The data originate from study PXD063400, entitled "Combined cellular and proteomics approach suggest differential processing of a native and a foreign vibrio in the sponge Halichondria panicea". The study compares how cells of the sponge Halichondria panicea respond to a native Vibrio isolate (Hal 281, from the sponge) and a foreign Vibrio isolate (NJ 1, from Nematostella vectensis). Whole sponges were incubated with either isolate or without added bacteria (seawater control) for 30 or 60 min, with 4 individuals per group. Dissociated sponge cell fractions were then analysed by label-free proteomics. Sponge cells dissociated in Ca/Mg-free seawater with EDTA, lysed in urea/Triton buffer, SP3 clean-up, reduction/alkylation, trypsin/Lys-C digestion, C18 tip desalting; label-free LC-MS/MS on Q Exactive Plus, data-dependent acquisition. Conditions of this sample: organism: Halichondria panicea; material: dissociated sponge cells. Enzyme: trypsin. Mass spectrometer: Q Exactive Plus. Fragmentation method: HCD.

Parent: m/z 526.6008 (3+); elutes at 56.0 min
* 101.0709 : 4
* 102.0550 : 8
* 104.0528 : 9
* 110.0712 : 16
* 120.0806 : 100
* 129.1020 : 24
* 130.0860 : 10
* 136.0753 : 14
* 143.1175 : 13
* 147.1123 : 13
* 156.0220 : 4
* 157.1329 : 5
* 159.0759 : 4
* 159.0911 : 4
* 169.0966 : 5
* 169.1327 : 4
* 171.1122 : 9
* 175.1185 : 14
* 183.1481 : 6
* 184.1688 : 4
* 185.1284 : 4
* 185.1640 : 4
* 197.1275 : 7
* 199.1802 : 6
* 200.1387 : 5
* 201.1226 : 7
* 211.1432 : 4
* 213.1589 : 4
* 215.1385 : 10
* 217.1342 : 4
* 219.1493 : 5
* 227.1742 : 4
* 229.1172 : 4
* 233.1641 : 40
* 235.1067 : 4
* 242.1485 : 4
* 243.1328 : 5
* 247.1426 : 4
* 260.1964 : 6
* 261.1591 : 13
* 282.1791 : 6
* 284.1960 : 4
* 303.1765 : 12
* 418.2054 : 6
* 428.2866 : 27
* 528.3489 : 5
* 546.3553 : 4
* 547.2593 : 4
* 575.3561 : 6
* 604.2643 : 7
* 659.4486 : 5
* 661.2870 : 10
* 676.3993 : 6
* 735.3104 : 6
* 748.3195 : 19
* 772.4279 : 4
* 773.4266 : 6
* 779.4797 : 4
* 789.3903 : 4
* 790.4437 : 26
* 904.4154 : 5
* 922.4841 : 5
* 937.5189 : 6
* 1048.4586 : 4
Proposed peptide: GILFVGSGVSGGEDGAR (0.99)
Monoisotopic mass: 1576.7845 Da
Precursor mass error: -2.5 ppm
Share of listed intensity explained: 35%
Observed mass: 1576.781 Da
Order taken from the database: G1-I2, F4-V5, G6-S7, G8-V9, G12-E13, G15-A16
Ions assigned: 102.0550 = E immonium, 120.0806 = F immonium, 143.1175 = a2+, 171.1122 = b2+, 175.1185 = y1+, 284.1960 = b3+, 303.1765 = y3+, 418.2054 = y4+, 604.2643 = y6+, 661.2870 = y7+, 748.3195 = y8+, 904.4154 = y10+, 1048.4586 = y12+